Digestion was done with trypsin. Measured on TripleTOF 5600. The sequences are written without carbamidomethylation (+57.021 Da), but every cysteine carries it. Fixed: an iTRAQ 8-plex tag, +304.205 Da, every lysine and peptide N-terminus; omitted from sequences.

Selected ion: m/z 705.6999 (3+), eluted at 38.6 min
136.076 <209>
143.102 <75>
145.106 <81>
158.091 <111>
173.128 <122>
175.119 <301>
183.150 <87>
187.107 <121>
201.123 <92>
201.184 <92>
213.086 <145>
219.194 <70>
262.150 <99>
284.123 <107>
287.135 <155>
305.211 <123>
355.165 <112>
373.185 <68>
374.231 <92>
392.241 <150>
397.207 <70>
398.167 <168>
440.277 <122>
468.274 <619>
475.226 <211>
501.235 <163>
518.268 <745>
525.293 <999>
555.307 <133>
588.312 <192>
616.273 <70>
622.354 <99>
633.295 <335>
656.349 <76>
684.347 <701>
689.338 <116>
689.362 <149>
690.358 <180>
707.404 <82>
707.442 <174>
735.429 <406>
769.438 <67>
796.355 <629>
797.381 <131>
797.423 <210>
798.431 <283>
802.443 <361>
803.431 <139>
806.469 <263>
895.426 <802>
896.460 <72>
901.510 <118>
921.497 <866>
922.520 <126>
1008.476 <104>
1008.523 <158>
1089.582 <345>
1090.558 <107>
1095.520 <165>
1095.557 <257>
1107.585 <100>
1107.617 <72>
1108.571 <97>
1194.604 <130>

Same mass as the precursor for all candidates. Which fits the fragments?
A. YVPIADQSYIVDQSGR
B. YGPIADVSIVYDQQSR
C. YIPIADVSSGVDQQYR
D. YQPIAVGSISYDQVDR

Chosen: B (YGPIADVSIVYDQQSR).

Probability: 0.99
Explained peaks: 525.293 = b(2), 921.497 = b(6), 895.426 = y(7), 518.268 = y(4), 796.355 = y(6), 468.274 = b(1), 735.429 = b(4), 1089.582 = b(8)-H2O, 633.295 = y(5), 175.119 = y(1), 806.469 = b(5), 1095.557 = y(9), 136.076 = Imm-Y, 707.442 = a(4), 501.235 = y(4)-NH3, 1008.523 = y(8), 1194.604 = y(10), 305.211 = whole tag, 173.128 = internal SI-CO, 440.277 = a(1), 187.107 = internal VS, 158.091 = y(1)-NH3, 1107.585 = b(8), 262.150 = y(2), 622.354 = b(3), 201.123 = internal SI, 616.273 = y(5)-NH3, 397.207 = internal PIAD, 373.185 = y(3)-NH3